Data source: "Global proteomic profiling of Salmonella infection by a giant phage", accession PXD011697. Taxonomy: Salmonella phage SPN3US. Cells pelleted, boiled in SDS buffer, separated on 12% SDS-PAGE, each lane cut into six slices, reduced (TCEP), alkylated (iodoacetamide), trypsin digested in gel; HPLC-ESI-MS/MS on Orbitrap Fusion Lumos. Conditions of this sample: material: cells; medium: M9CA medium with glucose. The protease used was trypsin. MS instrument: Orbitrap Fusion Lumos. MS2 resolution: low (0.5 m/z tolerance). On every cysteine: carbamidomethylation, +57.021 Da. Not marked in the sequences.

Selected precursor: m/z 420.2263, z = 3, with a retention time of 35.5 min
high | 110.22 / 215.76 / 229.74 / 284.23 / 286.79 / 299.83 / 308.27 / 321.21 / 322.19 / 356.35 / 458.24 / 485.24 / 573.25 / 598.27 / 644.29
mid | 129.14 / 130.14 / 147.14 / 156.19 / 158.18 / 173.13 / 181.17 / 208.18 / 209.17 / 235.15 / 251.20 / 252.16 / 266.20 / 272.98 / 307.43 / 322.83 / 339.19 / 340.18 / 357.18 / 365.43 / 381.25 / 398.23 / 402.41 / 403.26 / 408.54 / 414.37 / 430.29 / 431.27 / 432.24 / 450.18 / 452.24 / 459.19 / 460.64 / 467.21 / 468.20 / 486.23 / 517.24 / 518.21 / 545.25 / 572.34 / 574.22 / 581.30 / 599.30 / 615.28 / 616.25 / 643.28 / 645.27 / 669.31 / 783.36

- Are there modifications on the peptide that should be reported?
  Negative.

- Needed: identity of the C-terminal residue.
  Lysine (K)

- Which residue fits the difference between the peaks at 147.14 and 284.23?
  The spacing of 137.09 matches histidine (H), whose residue mass is 137.06.

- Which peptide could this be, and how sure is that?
  QPLHNALSNHK
How sure: near certain, 99%

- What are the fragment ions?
    110.22 Imm-H
  129.14 y(1)-H2O+
  147.14 y(1)+
  266.20 y(2)-H2O+
  284.23 y(2)+
  286.79 b(5)-H2O++
  299.83 y(5)++
  321.21 b(3)-H2O+
  322.19 b(3)-NH3+ or b(6)-H2O++
  339.19 b(3)+
  398.23 y(3)+
  414.37 p-H2O+++
  431.27 b(8)++
  458.24 b(4)-H2O+
  467.21 y(4)-H2O+
  468.20 y(4)-NH3+
  485.24 y(4)+
  486.23 y(4)+ 13C
  517.24 y(9)++
  572.34 b(5)-H2O+
  581.30 y(5)-NH3+
  598.27 y(5)+
  599.30 y(5)+ 13C
  643.28 b(6)-H2O+
  669.31 y(6)+
  783.36 y(7)+

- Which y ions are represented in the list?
  y1, y2, y3, y4, y5, y6, y7 and y9.